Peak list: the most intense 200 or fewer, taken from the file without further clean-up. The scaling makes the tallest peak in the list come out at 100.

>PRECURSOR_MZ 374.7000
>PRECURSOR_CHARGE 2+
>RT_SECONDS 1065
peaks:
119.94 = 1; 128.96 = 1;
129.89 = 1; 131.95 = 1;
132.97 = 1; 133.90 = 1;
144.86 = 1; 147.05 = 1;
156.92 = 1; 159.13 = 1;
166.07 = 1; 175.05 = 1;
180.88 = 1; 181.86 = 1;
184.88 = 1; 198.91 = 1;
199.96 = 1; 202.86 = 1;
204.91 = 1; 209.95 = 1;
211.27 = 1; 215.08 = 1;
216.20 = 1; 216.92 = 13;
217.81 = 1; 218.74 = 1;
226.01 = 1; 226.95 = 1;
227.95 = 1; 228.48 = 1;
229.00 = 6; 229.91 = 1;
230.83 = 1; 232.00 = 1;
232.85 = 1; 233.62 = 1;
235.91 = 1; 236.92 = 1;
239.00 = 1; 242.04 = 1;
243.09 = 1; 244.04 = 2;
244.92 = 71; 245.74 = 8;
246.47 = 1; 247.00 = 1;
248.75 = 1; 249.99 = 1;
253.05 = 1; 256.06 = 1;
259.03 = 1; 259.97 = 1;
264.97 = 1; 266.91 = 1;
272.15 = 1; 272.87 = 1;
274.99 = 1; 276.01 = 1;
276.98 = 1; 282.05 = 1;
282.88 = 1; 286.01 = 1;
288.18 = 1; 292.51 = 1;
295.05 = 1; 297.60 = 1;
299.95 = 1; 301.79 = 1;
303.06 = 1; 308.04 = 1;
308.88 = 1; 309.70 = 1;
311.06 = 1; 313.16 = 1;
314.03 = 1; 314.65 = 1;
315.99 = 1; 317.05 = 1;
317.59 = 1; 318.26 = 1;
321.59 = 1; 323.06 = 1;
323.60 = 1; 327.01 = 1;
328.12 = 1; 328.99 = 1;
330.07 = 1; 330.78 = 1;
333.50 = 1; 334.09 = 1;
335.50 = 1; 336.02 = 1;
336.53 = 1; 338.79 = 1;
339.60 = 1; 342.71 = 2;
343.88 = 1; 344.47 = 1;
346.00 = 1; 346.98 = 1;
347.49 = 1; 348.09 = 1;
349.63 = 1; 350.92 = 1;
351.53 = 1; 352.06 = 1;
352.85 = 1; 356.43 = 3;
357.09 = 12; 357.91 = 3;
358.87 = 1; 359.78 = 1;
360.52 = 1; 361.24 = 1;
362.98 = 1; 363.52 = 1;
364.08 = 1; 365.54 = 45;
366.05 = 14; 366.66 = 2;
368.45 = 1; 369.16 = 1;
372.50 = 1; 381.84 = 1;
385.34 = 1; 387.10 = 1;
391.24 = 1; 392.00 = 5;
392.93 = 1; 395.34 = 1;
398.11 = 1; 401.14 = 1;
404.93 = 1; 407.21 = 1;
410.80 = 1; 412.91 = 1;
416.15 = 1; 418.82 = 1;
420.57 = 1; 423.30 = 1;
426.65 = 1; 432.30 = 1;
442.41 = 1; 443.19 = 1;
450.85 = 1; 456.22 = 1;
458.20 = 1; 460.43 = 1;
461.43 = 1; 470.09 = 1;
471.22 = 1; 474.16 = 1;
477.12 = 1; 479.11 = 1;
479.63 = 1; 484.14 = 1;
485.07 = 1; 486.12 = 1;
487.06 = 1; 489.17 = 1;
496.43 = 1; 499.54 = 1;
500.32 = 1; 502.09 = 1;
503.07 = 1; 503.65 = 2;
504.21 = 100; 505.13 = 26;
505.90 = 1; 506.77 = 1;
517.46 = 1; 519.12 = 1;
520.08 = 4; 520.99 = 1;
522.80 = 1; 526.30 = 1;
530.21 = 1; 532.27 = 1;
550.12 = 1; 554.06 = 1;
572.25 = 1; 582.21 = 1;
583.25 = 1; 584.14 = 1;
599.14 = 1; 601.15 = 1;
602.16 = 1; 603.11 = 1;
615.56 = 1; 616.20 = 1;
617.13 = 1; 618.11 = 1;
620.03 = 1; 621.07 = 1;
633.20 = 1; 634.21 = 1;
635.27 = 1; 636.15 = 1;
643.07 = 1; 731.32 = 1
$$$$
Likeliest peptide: M[+15.9949]PTSAIL
Conf.: 40%
Annotation: 216.92 [a2+], 244.92 [b2+], 365.54 [prec-H2O++], 504.21 [y5+], 505.13 [y5+ M+1]

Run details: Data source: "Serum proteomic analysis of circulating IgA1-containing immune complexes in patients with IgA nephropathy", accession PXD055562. The specimen is from Homo sapiens. The study asks which serum proteins travel with IgA1 in circulating immune complexes in IgA nephropathy. Serum IgA1 from patients and healthy controls was purified and separated by size exclusion chromatography into three molecular forms: immune complexes, polymeric IgA1 and monomeric IgA1. Each form was proteolytically digested and its proteome profiled by LC-MS. Peptides were produced with trypsin as the protease. Acquisition was done on LTQ Orbitrap Velos. The fragment scans are low resolution (about ±0.5 m/z).